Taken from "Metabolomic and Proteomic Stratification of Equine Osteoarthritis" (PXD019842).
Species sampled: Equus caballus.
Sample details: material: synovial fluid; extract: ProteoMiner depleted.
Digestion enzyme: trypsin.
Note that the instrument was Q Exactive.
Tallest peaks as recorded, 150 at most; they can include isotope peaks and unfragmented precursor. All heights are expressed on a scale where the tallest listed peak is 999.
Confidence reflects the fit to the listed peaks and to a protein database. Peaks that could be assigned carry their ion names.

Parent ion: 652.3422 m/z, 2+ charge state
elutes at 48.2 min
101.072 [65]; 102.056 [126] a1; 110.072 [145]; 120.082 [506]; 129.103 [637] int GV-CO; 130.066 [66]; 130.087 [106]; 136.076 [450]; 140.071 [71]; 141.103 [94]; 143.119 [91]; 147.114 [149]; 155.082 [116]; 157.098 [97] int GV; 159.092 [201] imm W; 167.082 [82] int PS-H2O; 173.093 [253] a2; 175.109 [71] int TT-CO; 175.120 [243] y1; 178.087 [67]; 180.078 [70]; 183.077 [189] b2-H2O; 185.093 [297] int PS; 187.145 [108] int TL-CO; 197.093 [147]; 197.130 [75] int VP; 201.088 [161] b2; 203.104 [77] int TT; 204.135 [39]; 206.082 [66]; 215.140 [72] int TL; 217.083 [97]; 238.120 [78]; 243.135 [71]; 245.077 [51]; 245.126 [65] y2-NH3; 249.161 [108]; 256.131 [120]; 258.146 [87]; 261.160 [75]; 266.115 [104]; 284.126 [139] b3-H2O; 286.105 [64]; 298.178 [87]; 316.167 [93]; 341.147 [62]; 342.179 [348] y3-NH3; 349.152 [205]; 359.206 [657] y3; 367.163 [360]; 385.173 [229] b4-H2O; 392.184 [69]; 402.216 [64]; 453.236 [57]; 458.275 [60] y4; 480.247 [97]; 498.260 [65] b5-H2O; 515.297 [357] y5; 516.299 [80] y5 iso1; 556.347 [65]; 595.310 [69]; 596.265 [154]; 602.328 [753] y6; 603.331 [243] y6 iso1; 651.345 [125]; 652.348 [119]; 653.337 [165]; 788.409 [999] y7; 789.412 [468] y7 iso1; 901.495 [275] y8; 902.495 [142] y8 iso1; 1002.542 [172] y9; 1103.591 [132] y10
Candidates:
#1 EATTLWSGVPSR (99%)
Formula: C57H90N16O19 | Monoisotopic mass: 1302.6568 Da | Precursor error: +10.0 ppm | Share of listed intensity explained: 62% | Protein match: Immunoglobulin kappa variable 5-2 (IGKV5-2, F6ZEV1) | Protein positions: 83-94 | Precursor neutral mass: 1302.670 Da | Order taken from the database: E1-A2, P10-S11